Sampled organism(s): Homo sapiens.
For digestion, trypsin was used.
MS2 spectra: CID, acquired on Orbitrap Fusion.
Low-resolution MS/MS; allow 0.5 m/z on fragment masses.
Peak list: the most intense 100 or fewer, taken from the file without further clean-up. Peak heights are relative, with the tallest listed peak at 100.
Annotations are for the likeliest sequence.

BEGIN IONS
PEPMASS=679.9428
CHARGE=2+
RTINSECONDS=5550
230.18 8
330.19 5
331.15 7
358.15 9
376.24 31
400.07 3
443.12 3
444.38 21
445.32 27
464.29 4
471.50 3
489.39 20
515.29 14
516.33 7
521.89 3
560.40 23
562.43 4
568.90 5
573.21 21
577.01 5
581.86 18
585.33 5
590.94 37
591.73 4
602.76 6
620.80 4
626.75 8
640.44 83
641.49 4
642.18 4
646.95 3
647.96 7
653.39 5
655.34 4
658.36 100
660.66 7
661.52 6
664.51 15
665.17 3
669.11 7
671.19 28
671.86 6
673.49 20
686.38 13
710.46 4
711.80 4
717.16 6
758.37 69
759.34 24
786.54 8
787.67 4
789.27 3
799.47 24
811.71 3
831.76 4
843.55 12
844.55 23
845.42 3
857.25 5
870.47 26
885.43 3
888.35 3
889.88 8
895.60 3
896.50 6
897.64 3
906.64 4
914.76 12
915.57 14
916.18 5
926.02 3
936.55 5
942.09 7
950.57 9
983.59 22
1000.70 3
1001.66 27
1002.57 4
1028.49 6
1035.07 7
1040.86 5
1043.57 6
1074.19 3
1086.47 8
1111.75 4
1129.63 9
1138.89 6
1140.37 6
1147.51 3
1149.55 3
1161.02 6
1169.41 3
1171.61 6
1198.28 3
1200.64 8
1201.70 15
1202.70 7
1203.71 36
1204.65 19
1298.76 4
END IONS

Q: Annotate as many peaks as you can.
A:
- 376.24: y(1)
- 489.39: y(2)
- 560.40: y(3)
- 673.49: y(4)
- 786.54: y(5)
- 914.76: y(6)
- 1001.66: y(7)
- 358.15: b(1)
- 445.32: b(2)
- 573.21: b(3)
- 686.38: b(4)
- 799.47: b(5)
- 870.47: b(6)
- 983.59: b(7)
- 330.19: a(1)
- 658.36: a(4)
- 671.19: precursor-H2O²⁺
- 787.67: y(5) 13C
- 1002.57: y(7) 13C

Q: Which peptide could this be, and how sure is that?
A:
1. [TMT6plex]-QSQLLALK[TMT6plex]	very high